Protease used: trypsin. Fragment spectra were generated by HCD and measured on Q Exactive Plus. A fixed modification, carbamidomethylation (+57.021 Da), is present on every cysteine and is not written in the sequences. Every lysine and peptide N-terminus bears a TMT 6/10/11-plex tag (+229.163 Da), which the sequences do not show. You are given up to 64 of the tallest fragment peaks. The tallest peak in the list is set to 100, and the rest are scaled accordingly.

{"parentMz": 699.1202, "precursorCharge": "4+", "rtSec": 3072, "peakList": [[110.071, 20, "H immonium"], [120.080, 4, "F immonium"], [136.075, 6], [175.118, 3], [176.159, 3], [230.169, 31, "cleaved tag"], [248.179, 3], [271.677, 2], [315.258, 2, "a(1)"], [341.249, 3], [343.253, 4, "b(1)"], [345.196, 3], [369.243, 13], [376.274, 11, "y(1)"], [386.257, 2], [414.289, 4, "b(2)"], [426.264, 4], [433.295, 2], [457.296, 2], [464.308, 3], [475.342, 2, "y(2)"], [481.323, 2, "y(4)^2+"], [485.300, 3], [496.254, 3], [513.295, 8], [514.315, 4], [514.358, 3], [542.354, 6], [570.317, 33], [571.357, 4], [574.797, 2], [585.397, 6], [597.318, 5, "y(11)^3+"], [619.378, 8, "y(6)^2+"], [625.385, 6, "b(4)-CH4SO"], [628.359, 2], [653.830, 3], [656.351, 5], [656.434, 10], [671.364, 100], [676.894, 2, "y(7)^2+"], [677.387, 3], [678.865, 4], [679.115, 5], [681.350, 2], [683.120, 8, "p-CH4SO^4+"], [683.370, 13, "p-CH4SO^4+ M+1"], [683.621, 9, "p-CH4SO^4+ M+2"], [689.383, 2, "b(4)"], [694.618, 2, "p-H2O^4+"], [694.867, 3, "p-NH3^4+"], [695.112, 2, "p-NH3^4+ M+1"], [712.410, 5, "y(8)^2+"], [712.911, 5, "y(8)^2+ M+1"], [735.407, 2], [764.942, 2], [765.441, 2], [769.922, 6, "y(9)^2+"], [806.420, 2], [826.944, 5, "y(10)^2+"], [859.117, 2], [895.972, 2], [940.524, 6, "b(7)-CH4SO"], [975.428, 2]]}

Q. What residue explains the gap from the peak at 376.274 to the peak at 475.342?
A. Observed difference: 99.068. Matching residue: valine (V). Residue mass: 99.068.

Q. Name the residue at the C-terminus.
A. K, lysine.

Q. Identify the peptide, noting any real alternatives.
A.
1. LAQM[Oxidation]ISDHNDADFEEKVK	0.99